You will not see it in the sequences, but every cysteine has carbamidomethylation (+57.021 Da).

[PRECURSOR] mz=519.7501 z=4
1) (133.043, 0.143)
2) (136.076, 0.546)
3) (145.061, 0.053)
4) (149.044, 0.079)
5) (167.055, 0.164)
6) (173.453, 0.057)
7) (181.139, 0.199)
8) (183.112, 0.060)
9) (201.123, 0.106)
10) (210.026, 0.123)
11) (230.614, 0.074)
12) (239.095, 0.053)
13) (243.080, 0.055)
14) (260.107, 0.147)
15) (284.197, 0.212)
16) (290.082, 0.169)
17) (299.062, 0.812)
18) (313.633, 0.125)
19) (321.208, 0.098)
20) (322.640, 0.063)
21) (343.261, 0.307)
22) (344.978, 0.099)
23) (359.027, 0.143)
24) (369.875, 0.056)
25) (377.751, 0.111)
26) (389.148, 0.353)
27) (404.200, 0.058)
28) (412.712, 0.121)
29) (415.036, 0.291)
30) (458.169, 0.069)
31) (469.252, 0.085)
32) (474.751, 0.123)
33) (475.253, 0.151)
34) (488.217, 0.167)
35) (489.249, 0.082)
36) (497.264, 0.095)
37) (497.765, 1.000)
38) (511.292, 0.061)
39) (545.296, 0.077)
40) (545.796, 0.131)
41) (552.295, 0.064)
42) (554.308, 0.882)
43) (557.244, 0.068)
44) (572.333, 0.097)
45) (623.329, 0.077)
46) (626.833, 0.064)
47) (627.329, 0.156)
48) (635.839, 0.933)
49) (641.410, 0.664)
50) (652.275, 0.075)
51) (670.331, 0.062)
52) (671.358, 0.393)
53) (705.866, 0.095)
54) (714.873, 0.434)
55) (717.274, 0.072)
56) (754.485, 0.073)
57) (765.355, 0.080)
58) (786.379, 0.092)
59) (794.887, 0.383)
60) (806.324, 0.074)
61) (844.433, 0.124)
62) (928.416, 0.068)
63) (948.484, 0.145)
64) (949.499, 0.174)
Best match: VCEVCSAYLGLHDNDR(+6)R(+6), probability 99%
PTMs: a heavy SILAC label on R16 and a heavy SILAC label on R17
Precursor error: -0.1 ppm
Bonds covered: 13 of 16
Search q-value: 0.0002
Precursor neutral mass: 2074.971 Da
Stretches of unproven order: V1-C2, H12-D13, N14-D15
Annotated peaks:
497.765  y8++
635.839  y10++
554.308  y9++
136.076  imm. Y
714.873  y12++
671.358  y11++
794.887  y13++
389.148  b3
343.261  y2
284.197  int LGL
181.139  y1
290.082  int CE
488.217  b4
627.329  y10-NH3++
260.107  b2
133.043  imm. C(cam)
545.796  y9-NH3++
844.433  y14++
412.712  y6++
572.333  y4
705.866  y12-H2O++
786.379  y13-NH3++
469.252  y7++
489.249  y8-NH3++
545.296  y9-H2O++
806.324  b7
717.274  b6-H2O
626.833  y10-H2O++
670.331  y5-NH3
404.200  y6-NH3++
369.875  y9+++

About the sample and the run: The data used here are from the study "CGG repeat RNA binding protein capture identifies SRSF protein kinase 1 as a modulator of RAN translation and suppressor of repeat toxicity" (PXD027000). Organism: Homo sapiens. The study captures proteins bound to CGG repeat RNA inside cells to find regulators of repeat-associated non-AUG (RAN) translation in FXTAS. HEK293T cells were SILAC-labelled, with light cells expressing a PP7-tagged AUG-nLuc control RNA, medium cells a CGG100 repeat RNA and heavy cells a GGGGCC70 repeat RNA. Tagged RNAs were pulled down via FLAG-tagged PP7 coat protein under basal conditions or after thapsigargin-induced stress, in two independent experiments. Sample conditions: strain: HEK293T; material: cells; extract: FLAG pull-down of PP7-tagged RNA. Enzymatic digestion was performed using trypsin. Instrument = Orbitrap Fusion; fragmentation = HCD.